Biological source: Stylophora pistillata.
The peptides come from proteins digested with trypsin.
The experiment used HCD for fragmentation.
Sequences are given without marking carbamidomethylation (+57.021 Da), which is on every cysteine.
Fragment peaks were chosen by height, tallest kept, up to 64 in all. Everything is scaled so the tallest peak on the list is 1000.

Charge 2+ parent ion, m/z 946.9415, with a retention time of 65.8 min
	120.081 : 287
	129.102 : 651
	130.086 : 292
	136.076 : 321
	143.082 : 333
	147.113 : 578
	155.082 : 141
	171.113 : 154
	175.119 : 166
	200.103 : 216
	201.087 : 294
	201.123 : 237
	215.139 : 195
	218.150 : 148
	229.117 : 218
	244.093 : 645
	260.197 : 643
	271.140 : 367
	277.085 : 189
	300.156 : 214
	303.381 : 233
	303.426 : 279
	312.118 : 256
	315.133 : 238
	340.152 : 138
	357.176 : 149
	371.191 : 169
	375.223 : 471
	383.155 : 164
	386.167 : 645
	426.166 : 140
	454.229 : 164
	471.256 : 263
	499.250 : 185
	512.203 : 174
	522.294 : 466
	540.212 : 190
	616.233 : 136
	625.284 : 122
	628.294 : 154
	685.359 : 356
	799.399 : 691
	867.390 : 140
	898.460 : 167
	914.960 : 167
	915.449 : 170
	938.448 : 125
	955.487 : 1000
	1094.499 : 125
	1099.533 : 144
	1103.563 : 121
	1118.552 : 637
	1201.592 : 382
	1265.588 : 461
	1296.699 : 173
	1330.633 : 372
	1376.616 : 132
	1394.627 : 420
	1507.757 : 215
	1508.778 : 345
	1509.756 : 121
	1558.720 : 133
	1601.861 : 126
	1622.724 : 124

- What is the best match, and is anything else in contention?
  AAQDLEM(+15.99)YGVNYFDIK 99%

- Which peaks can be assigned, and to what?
  147.113 = y1, 260.197 = y2, 375.223 = y3, 522.294 = y4, 685.359 = y5, 799.399 = y6, 898.460 = y7, 955.487 = y8, 1118.552 = y9, 1265.588 = y10, 1394.627 = y11, 143.082 = b2, 271.140 = b3, 386.167 = b4, 499.250 = b5, 628.294 = b6, 129.102 = y1-18, 130.086 = y1-17, 1201.592 = y10-64, 1330.633 = y11-64, 1376.616 = y11-18, 867.390 = y14-17^2+, 471.256 = a5, 200.103 = internal AQ, 201.123 = internal DL-28, 229.117 = internal DL, 244.093 = internal QD, 277.085 = internal EM(+15.99), 315.133 = internal AQD, 357.176 = internal QDL, 426.166 = internal YFD, 540.212 = internal NYFD, 120.081 = imm F, 136.076 = imm Y